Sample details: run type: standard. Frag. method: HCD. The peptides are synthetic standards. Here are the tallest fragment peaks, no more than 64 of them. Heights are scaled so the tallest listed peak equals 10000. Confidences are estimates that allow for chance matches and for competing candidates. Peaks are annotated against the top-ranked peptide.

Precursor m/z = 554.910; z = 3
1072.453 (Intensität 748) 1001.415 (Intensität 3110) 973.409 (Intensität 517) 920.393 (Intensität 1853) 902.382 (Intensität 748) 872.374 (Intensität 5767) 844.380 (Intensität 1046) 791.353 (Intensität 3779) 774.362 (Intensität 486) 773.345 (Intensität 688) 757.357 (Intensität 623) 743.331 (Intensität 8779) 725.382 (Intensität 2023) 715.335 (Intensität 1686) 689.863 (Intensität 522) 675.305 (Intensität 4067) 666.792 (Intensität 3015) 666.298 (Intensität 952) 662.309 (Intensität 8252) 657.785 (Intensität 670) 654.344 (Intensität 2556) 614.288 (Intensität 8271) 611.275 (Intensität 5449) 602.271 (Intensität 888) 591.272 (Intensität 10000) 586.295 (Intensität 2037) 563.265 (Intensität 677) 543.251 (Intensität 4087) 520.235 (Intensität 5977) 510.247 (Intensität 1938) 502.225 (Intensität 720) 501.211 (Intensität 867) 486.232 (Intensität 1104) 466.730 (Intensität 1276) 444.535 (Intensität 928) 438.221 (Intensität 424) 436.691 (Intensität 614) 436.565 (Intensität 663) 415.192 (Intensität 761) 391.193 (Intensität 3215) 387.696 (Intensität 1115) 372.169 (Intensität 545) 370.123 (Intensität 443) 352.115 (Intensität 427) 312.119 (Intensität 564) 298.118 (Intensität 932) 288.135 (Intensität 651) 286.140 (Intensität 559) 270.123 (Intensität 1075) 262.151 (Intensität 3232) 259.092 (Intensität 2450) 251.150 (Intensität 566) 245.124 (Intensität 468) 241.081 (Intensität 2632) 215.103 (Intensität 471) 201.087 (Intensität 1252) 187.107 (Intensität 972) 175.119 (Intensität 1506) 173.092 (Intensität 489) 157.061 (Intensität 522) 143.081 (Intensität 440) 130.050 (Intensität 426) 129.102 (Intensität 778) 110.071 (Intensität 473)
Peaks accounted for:
175.119  y1
262.151  y2
391.193  y3
520.235  y4
591.272  y5
662.309  y6
791.353  y7
920.393  y8
415.192  b3
486.232  b4
543.251  b5
614.288  b6
743.331  b7
372.169  b7++
872.374  b8
436.691  b8++
1001.415  b9
501.211  b9++
1072.453  b10
245.124  y2-NH3
502.225  y4-H2O
773.345  y7-H2O
902.382  y8-H2O
586.295  a6
715.335  a7
844.380  a8
143.081  internal AA
173.092  internal EA-CO
201.087  internal EA
241.081  internal EE-H2O
259.092  internal EE
Peptide call: REEAGAEEEAAEESR - 0.99
Calculated mass: 1661.7129 Da
Order not fixed by the main ion series: R1-E3